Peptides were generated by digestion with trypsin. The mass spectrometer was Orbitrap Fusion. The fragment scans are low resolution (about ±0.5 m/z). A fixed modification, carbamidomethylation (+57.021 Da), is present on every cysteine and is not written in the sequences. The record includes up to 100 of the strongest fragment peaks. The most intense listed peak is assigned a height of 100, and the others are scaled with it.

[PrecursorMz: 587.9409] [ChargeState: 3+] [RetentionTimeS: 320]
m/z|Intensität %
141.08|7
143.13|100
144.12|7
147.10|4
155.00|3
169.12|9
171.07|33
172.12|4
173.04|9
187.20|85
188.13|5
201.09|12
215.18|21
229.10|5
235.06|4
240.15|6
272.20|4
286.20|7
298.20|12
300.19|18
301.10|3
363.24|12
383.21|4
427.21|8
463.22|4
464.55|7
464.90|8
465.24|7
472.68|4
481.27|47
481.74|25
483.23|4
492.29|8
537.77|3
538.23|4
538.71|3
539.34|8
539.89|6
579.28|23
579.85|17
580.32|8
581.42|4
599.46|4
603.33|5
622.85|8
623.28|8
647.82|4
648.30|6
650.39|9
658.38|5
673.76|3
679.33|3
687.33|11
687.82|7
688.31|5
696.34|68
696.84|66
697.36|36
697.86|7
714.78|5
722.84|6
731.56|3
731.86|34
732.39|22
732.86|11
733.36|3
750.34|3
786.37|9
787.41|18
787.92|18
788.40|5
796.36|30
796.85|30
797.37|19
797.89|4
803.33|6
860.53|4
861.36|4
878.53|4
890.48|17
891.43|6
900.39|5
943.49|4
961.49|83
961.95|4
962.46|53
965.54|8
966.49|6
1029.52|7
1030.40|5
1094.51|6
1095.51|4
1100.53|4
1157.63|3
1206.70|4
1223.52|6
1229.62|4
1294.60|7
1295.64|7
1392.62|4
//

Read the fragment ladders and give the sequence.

The neutral mass of the precursor (m/z 587.9409, 3+) is 1760.801 Da.

We read the y series from the C-terminus, starting from water plus a proton (19.018):
y2 235.06: +216.04 = a gap (could be D + T, or E + S, in either order)
y3 363.24: +128.18 = K/Q
y4 492.29: +129.05 = E
y6 750.34: +258.05 = tentatively E + E
y7 878.53: +128.19 = K/Q
y8 965.54: +87.01 = S
y9 1094.51: +128.97 = E
y10 1223.52: +129.01 = E
y11 1294.60: +71.08 = A
From the last y ion to the intact peptide (MH+): 467.21 = unidentified residues

b-ion ladder, read starting at the N-terminus, from a single proton (1.007):
b2 171.07: +170.06 = a gap (could be A + V, or G + L/I, in either order)
b3 300.19: +129.12 = E
b? 539.34: +239.15 = unidentified residues

The complement of y 1294.60 lies 168.03 from b 300.19: a gap (could be A + P, in either order)

Sequence with mass gaps: [170.06 Da]E[168.03 Da]AEES(K/Q)[258.05 Da]E(K/Q)[216.04 Da].

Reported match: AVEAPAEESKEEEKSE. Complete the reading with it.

170.06 Da is AV, whose residues add up to 170.106.
168.03 Da is AP, whose residues add up to 168.090.
258.05 Da is EE, whose residues add up to 258.085.
216.04 Da is SE, whose residues add up to 216.075.
Calculated mass 1760.795 Da; observed 1760.801 Da.

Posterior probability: 99%
Peak assignments:
  235.06 y2
  363.24 y3
  492.29 y4
  750.34 y6
  878.53 y7
  965.54 y8
  483.23 y8++
  1094.51 y9
  1223.52 y10
  1294.60 y11
  647.82 y11++
  696.34 y12++
  464.90 y12+++
  731.86 y13++
  796.36 y14++
  171.07 b2
  300.19 b3
  539.34 b6
  687.33 y12-H2O++
  787.41 y14-H2O++
  650.39 b7-H2O
  143.13 a2
  272.20 a3
  966.49 y8 M+1
  1095.51 y9 M+1